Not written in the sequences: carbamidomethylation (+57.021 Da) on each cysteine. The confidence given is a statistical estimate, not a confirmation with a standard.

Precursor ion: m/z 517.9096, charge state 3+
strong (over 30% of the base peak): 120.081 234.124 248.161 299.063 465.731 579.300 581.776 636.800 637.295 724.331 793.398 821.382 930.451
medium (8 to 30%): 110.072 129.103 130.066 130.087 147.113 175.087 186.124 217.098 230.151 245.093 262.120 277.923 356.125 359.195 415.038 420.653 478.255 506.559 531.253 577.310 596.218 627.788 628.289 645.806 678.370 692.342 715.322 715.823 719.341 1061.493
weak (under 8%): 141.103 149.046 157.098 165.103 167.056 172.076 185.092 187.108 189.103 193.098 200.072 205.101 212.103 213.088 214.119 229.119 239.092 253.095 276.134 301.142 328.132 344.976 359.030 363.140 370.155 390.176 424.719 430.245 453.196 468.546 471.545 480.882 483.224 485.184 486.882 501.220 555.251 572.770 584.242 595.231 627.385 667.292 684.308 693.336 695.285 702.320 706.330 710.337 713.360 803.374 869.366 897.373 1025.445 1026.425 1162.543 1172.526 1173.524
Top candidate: NFQTMHN[+0.9840]VTTETK, 0.99
Mods: deamidation on N7
Precursor error: +2.2 ppm
Share of listed intensity explained: 59%
Species: Homo sapiens
Precursor neutral mass: 1550.707 Da
Stretches of unproven order: none
Assigned peaks: y11-NH3++ at 637.295, a2 at 234.124, y2 at 248.161, F immonium at 120.081, y10++ at 581.776, y8++ at 465.731, y7 at 793.398, y11-H2O++ at 636.800, y5 at 579.300, y8 at 930.451, y6 at 678.370, y1-H2O at 129.103, y4 at 478.255, y1 at 147.113, H immonium at 110.072, y9++ at 531.253, y11++ at 645.806, y12++ at 719.341, b2-NH3 at 245.093, b2 at 262.120, y1-NH3 at 130.087, y2-H2O at 230.151, y3-H2O at 359.195, y9 at 1061.493, TMH internal at 370.155, HN[+0.9840] internal at 253.095, y10 at 1162.543, y12-H2O++ at 710.337, y3++ at 189.103, FQ internal at 276.134, TMHN[+0.9840] internal at 485.184, b3 at 390.176, y10-H2O++ at 572.770

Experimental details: Biological source: Homo sapiens. The spectra were recorded with HCD fragmentation.